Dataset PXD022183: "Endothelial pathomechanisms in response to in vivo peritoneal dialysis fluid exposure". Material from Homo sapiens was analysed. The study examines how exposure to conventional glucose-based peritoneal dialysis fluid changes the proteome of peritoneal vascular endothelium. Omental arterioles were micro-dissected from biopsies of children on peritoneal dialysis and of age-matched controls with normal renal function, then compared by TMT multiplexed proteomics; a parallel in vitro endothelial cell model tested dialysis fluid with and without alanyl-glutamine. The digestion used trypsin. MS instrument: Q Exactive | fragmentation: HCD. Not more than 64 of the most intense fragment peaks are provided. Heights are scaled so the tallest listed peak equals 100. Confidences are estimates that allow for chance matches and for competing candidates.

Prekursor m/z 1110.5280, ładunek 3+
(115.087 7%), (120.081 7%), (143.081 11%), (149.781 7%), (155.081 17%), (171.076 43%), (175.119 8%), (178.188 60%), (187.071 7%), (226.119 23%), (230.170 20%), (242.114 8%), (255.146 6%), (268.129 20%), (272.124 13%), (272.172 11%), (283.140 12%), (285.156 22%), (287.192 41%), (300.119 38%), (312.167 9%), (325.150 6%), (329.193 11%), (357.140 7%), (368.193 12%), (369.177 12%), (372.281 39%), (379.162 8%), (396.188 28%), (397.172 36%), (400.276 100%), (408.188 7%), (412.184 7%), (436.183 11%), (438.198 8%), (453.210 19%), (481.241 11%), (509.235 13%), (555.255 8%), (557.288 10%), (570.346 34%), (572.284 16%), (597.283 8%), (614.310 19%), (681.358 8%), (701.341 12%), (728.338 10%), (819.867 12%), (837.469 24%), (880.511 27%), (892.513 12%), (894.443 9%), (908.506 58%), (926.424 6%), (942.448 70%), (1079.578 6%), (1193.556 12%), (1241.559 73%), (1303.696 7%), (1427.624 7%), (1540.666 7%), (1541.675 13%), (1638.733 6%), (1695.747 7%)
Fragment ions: y1 175.119, y2 272.172, y3 329.193, y5 557.288, y6 614.310, y7 701.341, y10 942.448, y13 1241.559, y15 1427.624, y16 1540.666, b1 287.192, b2 400.276, b4 570.346, b7 837.469, b8 908.506, b12 1303.696, y2-NH3 255.146, y3-NH3 312.167, y6-NH3 597.283, a2 372.281, a8 880.511, int(P[Oxidation]G-CO) 143.081, int(GP) 155.081, int(P[Oxidation]G) 171.076, int(GE) 187.071, int(PQ) 226.119, int(P[Oxidation]GA) 242.114, int(P[Oxidation]GP) 268.129, int(GPQ) 283.140, int(P[Oxidation]GE) 300.119, int(GPP[Oxidation]G) 325.150, int(GEP[Oxidation]G) 357.140, int(P[Oxidation]GPQ) 396.188, int(PP[Oxidation]GE) 397.172, int(P[Oxidation]GAP[Oxidation]G) 412.184, int(P[Oxidation]GPP[Oxidation]G) 438.198, int(P[Oxidation]GPQG) 453.210, int(P[Oxidation]GPP[Oxidation]GA) 509.235, imm(F) 120.081, cleaved tag 230.170
Peptide matches: {"[TMT6plex]-GLP[Oxidation]GPP[Oxidation]GAP[Oxidation]GPQGFQGPP[Oxidation]GEP[Oxidation]GEP[Oxidation]GASGPMGPR": "moderate, 70%", "other": "very low, 30%"}